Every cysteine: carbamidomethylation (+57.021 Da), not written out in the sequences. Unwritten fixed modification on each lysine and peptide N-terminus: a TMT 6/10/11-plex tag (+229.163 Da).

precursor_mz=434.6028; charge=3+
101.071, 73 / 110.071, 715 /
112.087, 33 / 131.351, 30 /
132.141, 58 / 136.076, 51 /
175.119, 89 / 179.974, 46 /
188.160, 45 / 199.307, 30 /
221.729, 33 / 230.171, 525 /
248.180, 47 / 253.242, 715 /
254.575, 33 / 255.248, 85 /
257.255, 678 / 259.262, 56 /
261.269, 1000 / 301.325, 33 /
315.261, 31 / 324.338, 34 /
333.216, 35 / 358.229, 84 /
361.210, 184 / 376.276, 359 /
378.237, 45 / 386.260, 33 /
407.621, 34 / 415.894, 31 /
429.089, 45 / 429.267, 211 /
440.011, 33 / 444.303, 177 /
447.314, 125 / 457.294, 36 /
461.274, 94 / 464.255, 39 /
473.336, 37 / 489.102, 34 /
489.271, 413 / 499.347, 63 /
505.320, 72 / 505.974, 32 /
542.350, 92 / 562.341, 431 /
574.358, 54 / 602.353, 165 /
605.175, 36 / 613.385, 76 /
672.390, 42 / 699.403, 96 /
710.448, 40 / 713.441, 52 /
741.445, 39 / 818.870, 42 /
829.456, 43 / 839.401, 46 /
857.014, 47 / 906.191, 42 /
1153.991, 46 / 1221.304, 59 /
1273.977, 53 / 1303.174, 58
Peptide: QAIAQNAK (90%)
Theoretical neutral mass: 1300.7869 Da
Assigned peaks:
- y1, 376.276
- y2, 447.314
- b1, 358.229
- b2, 429.267
- b3, 542.350
- b4, 613.385
- b5, 741.445
- y4-NH3, 672.390
- imm(Q), 101.071
- cleaved tag, 230.171

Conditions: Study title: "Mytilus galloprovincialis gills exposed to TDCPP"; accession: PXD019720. This sample is of Mytilus galloprovincialis origin. The sample: run type: fraction series; material: gills; mixed conditions: control, solvent control (acetone) and TDCPP 10 µg/L at 7 and 28 days; extract: high pH reversed-phase peptide fraction; fraction: fraction 5. The peptides come from proteins digested with trypsin. Instrument for these spectra: LTQ Orbitrap Elite.